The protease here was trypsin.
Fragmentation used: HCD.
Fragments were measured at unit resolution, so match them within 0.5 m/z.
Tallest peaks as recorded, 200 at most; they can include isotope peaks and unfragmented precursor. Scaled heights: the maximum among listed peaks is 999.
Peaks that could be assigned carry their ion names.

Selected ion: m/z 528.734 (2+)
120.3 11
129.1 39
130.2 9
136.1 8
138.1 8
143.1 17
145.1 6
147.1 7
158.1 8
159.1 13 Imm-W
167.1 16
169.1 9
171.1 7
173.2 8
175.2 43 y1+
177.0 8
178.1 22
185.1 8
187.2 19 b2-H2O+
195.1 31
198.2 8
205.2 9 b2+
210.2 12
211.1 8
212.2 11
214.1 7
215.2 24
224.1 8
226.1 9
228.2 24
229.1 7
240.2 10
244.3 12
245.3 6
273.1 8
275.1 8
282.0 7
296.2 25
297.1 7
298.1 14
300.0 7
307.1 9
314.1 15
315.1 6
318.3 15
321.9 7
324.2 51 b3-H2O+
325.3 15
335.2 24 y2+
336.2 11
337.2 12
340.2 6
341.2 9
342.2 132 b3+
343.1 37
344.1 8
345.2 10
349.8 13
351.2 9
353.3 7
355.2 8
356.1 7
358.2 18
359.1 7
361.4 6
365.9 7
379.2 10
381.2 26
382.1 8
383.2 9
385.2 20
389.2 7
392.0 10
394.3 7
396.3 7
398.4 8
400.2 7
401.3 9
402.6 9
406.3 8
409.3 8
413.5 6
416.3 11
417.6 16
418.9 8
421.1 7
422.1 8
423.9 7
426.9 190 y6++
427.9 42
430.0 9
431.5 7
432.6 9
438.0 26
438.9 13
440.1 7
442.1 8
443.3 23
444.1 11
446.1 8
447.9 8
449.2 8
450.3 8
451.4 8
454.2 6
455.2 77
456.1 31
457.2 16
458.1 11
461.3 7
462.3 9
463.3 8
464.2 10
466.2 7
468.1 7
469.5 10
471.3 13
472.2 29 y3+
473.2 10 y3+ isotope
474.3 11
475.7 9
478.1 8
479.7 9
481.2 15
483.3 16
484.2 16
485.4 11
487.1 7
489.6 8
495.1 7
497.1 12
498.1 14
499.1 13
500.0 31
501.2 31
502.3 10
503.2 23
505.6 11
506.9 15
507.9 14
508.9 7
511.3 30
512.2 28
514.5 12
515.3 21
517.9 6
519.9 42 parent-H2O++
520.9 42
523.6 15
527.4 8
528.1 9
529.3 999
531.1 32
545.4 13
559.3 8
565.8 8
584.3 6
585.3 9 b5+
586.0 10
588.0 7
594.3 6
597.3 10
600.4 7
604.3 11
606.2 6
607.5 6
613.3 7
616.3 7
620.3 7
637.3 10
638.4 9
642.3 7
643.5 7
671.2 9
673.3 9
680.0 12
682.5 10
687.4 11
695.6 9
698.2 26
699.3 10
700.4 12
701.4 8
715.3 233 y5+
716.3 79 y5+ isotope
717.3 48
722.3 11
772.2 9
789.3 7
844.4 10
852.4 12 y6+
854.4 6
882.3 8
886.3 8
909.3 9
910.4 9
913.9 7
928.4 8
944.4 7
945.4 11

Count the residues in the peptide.
Length: 8 residues.

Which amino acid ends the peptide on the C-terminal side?
That is arginine (R).

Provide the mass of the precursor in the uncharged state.
Neutral mass: 1055.453 Da; formula: (m/z − 1.00728) × 2.

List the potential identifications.
- FGHWGHC(+57.02)R: confident